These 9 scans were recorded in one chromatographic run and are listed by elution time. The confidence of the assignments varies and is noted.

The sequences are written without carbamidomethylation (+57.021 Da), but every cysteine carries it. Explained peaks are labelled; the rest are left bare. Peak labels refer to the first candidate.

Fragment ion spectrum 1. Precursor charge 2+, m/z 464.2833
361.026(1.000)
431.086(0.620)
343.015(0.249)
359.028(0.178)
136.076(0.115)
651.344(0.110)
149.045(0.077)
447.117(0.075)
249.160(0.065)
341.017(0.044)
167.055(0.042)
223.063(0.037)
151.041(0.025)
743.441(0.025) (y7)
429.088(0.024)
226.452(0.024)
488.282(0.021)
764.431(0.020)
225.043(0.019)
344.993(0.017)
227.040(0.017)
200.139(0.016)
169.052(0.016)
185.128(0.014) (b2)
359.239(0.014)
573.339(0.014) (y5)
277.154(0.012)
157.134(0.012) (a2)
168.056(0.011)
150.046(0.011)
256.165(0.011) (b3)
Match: LAAVLEGVR
Match probability: 0.75
Could also be: ALAVAIVDR [0.15]

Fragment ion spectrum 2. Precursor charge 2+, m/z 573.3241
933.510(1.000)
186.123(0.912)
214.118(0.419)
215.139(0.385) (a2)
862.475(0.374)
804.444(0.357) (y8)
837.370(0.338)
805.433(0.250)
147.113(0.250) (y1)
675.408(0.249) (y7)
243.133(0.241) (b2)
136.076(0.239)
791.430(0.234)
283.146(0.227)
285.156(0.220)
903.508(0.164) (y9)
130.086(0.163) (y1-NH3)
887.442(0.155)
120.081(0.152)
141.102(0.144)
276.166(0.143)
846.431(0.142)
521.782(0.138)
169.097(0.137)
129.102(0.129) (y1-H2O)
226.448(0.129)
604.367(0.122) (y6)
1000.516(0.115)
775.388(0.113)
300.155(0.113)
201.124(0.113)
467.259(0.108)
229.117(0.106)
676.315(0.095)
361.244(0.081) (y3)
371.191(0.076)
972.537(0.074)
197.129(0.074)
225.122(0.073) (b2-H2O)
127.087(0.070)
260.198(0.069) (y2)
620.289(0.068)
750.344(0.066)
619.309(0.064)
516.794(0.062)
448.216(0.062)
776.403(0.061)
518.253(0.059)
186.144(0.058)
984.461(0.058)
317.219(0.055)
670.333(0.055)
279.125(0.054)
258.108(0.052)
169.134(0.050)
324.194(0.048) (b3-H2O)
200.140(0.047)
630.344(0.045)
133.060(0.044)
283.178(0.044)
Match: ELVEASGVTLK
Match probability: 0.99
Further peaks fit a co-eluting peptide: ADLAVLDGDTR [z=2] - 276.166 y2; 300.155 b3; 371.191 b4; 448.216 y4; 846.431 y8

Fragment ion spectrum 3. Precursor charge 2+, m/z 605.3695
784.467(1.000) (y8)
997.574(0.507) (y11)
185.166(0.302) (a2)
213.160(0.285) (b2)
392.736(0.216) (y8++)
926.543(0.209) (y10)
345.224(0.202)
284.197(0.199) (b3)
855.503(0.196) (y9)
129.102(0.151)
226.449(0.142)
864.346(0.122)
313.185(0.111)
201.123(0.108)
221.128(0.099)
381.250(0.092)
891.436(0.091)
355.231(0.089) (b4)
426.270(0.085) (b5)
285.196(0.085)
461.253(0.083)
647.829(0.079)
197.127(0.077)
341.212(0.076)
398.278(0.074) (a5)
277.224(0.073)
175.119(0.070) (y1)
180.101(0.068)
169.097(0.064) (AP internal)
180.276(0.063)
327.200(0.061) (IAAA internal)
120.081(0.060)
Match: VIAAAPGVATALR
Match probability: 0.90

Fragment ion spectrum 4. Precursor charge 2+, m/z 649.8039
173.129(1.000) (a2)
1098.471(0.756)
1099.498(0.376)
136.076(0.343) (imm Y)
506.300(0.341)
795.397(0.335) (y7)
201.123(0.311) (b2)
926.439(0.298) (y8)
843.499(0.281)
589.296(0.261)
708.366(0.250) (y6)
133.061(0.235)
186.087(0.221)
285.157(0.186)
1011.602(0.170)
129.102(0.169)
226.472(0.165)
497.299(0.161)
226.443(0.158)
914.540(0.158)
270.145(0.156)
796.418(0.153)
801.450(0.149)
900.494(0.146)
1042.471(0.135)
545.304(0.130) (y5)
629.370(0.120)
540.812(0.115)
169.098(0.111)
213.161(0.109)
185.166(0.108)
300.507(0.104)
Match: SLGDMSYAEIGR
Match probability: 0.90

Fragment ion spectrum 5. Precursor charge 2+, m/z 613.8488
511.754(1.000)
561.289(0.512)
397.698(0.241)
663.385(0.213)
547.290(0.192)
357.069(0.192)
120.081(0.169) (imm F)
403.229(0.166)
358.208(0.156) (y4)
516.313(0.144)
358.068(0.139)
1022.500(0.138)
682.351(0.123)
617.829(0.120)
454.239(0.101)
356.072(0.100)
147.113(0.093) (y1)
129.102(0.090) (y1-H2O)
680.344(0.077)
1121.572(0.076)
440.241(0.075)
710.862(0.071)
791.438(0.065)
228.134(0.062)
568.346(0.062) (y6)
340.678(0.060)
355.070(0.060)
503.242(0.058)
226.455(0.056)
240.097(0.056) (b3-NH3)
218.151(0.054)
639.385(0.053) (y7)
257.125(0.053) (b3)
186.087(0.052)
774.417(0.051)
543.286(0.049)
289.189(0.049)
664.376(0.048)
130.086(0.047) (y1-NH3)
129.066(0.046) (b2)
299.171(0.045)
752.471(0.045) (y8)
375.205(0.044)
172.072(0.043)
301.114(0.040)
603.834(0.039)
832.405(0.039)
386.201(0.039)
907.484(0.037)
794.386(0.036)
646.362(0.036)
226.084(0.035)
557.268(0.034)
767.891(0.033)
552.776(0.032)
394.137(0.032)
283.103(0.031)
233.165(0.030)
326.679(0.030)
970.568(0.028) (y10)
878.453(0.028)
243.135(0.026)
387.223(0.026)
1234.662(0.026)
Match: AGQFALAPIPGGK
Match probability: 0.90

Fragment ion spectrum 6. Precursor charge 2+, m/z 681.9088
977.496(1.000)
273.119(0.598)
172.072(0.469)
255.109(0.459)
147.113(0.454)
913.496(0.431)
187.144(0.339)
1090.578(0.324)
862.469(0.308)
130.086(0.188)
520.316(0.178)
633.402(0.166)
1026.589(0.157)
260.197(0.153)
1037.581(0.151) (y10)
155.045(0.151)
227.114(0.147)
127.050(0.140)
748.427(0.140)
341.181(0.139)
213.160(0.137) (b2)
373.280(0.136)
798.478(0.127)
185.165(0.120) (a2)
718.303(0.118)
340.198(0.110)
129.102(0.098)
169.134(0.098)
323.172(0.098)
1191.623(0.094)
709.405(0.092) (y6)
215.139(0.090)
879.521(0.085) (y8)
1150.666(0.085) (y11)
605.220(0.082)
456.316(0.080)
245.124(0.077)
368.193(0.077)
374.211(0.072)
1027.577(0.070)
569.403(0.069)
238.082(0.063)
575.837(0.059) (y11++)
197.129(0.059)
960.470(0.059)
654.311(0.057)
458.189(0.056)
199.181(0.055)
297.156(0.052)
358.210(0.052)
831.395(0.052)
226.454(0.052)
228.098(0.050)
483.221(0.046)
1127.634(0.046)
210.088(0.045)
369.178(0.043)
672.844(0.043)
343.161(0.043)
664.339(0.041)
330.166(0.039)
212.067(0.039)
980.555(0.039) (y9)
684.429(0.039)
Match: LVIGTGIANIHVR
Match probability: 0.90

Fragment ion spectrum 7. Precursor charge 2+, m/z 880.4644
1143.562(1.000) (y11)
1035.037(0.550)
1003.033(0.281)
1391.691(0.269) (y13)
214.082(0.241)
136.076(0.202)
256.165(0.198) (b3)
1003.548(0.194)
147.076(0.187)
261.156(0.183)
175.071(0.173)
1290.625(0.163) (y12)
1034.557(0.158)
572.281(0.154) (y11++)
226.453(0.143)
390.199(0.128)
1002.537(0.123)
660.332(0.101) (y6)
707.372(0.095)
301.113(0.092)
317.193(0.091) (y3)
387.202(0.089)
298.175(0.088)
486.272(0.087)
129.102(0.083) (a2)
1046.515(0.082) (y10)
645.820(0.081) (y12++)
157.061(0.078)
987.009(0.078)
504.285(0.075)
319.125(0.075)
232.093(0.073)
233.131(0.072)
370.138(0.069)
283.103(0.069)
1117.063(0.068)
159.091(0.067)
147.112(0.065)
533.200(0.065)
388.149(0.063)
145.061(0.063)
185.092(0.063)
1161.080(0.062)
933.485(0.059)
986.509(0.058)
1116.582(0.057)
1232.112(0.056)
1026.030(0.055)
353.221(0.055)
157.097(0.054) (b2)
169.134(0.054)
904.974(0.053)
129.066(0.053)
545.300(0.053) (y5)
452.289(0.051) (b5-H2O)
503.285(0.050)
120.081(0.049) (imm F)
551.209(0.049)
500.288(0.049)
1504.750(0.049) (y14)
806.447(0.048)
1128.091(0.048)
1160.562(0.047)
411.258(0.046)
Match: VGVITFPGTLDDIDAAR
Match probability: 0.99

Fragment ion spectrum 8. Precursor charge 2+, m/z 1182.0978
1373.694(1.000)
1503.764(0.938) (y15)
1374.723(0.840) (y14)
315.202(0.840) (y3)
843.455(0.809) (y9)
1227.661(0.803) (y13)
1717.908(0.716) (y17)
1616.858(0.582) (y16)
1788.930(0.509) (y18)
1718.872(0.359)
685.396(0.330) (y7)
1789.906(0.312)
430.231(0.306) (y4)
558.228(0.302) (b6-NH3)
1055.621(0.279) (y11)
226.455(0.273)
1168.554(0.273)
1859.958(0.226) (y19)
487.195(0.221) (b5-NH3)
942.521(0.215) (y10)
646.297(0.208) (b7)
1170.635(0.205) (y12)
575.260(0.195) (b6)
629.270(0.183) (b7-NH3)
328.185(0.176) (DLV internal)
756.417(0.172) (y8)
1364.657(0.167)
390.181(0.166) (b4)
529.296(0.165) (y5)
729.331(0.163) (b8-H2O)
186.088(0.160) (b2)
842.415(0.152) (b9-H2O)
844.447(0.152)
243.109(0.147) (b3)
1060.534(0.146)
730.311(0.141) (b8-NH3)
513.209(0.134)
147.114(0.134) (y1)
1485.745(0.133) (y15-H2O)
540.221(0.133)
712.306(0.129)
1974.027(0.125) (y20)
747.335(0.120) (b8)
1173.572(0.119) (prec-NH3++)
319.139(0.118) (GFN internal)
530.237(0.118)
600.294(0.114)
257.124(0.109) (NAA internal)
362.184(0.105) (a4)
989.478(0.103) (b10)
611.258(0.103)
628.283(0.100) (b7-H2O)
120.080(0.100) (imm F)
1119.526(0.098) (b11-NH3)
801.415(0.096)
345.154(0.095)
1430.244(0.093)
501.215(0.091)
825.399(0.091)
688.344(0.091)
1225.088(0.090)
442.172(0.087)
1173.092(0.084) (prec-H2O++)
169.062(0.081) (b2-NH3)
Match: GQGFNAATLEFGDLVSAGVVDPAK
Match probability: 0.99

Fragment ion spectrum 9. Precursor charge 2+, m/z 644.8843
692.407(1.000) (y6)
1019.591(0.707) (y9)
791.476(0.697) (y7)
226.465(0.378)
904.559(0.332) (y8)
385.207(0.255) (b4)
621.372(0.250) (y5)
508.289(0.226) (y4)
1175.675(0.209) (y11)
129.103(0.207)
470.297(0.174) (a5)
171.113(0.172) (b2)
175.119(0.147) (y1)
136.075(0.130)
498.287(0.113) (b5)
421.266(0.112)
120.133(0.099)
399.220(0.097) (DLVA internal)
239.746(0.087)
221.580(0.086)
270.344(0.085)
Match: LGVDLVALSFVR
Match probability: 0.99

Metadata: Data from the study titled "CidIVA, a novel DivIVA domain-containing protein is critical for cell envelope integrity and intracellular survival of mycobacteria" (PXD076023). FLAG immunoprecipitation from cell lysates; reduction with TCEP, alkylation with iodoacetamide, trypsin digestion 16 h at 37 °C, C18 cleanup; LC-MS/MS on Orbitrap, Proteome Discoverer results. Recorded for this sample: organism: Mycobacterium smegmatis; material: cell lysate immunoprecipitate; treatment: anti-FLAG pull-down; time: 12 h growth. The digestion used trypsin. These are HCD spectra acquired on orbitrap.